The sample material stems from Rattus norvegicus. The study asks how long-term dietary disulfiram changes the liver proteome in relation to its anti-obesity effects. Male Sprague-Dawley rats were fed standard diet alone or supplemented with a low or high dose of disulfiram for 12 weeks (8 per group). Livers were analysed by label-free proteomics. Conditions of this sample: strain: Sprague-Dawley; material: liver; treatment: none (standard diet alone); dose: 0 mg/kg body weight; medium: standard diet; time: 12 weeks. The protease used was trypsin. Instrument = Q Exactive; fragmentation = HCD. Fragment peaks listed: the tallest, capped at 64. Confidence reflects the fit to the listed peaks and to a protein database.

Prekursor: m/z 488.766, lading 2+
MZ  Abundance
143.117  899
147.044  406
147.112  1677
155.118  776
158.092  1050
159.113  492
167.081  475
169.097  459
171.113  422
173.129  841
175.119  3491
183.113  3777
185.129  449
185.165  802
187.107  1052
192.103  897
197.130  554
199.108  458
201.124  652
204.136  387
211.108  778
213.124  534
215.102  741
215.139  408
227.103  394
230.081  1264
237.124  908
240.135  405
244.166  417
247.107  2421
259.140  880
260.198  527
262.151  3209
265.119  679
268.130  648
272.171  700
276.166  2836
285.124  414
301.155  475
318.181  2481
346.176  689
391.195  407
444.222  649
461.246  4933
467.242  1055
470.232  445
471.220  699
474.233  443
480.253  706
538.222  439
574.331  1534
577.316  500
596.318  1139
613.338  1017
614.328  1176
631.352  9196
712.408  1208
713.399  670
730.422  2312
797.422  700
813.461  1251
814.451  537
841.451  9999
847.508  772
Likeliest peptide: YT[-18.0106]VGLGQTR
Certainty: highly likely
Not ruled out: n/a
Theoretical neutral mass: 975.5138 Da; Explained intensity: 54%; Bonds covered: 7 of 8; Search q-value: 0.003; Species: Rattus norvegicus; Observed mass: 975.517 Da; Order not shown by the fragments: G6-Q7
Fragment annotation:
- int(GL-CO), 143.117
- int(T[-18.0106]V-CO), 155.118
- y1-NH3, 158.092
- int(GL), 171.113
- y1, 175.119
- int(T[-18.0106]V), 183.113
- int(T[-18.0106]VG), 240.135
- b2, 247.107
- y2-NH3, 259.140
- y2, 276.166
- a3, 318.181
- b3, 346.176
- y4-NH3, 444.222
- y4, 461.246
- p-NH3^2, 480.253
- y5, 574.331
- y6-H2O, 613.338
- y6-NH3, 614.328
- y6, 631.352
- y7-H2O, 712.408
- y7-NH3, 713.399
- y7, 730.422
- y8, 813.461